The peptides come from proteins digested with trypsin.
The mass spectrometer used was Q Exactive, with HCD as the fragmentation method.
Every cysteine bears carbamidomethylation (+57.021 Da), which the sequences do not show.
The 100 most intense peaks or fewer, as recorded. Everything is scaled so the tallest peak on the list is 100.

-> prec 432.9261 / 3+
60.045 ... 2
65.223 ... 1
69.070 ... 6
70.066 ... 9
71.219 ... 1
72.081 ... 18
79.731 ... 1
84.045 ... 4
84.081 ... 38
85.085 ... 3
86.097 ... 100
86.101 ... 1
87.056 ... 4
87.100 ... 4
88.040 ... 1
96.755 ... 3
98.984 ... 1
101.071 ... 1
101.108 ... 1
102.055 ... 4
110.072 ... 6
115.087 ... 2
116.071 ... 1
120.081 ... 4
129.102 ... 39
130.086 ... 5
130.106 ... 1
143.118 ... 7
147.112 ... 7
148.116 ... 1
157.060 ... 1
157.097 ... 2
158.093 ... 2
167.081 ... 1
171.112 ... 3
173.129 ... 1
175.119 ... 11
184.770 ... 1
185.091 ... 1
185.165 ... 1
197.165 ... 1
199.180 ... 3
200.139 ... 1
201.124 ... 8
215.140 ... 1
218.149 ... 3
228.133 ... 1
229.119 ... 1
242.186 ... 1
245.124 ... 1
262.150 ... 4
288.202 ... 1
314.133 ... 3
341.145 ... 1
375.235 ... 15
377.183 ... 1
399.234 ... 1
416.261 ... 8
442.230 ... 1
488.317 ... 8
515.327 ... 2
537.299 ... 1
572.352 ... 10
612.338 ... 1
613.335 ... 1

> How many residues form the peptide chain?
12 residues.

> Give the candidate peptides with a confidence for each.
GLKPSEIGVQLR
How sure: 99%
Close rivals: n/a

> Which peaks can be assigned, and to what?
60.045 -> imm. S; 70.066 -> imm. P; 72.081 -> imm. V; 84.045 -> imm. E-H2O; 84.081 -> imm. K-NH3; 85.085 -> imm. K-NH3 M+1; 86.097 -> imm. L/I; 87.100 -> imm. L/I M+1; 101.071 -> imm. Q; 101.108 -> imm. K; 102.055 -> imm. E; 129.102 -> int(GV-CO); 130.106 -> int(GV-CO) M+1; 143.118 -> a(2); 157.097 -> int(GV); 158.093 -> y(1)-NH3; 167.081 -> int(PS-H2O); 171.112 -> b(2); 175.119 -> y(1); 185.091 -> int(PS); 200.139 -> int(VQ-CO); 228.133 -> int(VQ); 242.186 -> int(LK); 288.202 -> y(2); 314.133 -> int(PSE); 399.234 -> y(3)-NH3; 416.261 -> y(3); 442.230 -> int(KPSE); 515.327 -> y(4); 572.352 -> y(5); 612.338 -> b(6)

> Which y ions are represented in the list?
y1, y2, y3, y4 and y5.

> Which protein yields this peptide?
Small ribosomal subunit protein uS15 (TRIADDRAFT_36727, B3SBL0, Trichoplax adhaerens), residues 44 to 55.

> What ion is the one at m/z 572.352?
The annotation at m/z 572.352 is y(5), which stands for the last 5 residues (GVQLR), charge 1+.

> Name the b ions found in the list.
b2 and b6.